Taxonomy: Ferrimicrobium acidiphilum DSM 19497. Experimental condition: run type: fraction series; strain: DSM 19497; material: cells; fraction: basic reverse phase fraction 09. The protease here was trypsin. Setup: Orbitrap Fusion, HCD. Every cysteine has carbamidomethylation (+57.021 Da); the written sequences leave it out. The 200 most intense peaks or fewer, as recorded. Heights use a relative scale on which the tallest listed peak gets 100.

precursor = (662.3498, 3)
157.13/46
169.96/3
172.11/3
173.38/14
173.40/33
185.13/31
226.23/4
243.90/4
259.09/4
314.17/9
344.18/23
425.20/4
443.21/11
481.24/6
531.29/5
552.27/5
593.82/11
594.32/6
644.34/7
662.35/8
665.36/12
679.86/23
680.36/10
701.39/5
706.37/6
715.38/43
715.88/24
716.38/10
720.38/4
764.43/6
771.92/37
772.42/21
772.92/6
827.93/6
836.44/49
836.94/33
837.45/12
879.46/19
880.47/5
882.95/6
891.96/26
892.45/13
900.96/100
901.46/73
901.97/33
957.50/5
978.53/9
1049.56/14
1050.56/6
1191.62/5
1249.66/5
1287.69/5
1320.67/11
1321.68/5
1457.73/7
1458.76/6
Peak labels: 344.18: y3, 481.24: y4, 552.27: y5, 665.36: y6, 764.43: y7, 879.46: y8, 978.53: y9, 1049.56: y10, 593.82: y11++, 1287.69: y12, 644.34: y12++, 679.86: y13++, 715.38: y14++, 771.92: y15++, 836.44: y16++, 900.96: y17++, 957.50: y18++, 185.13: b2, 314.17: b3, 443.21: b4, 1320.67: b13, 706.37: y14-H2O++, 891.96: y17-H2O++, 425.20: b4-H2O, 157.13: a2, 662.35: p+++, 259.09: int EE, 594.32: y11++ 13C, 680.36: y13++ 13C, 715.88: y14++ 13C, 716.38: y14++ 13C2, 772.42: y15++ 13C, 772.92: y15++ 13C2, 836.94: y16++ 13C, 837.45: y16++ 13C2, 880.47: y8 13C, 892.45: y17-H2O++ 13C, 901.46: y17++ 13C, 901.97: y17++ 13C2, 1050.56: y10 13C, 1321.68: b13 13C
Possible peptides:
1. ALEELAATHAVDVLAHPDL (confidence 0.99)
Theoretical neutral mass: 1984.0266 Da; Intensity explained: 88%; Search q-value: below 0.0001; From protein: Histidinol-phosphatase (FEAC_18500, A0A0D8FTC4); Location: 168-186; Cleavage: one end was not made by the enzyme; Residues the ladder does not order: P17-L19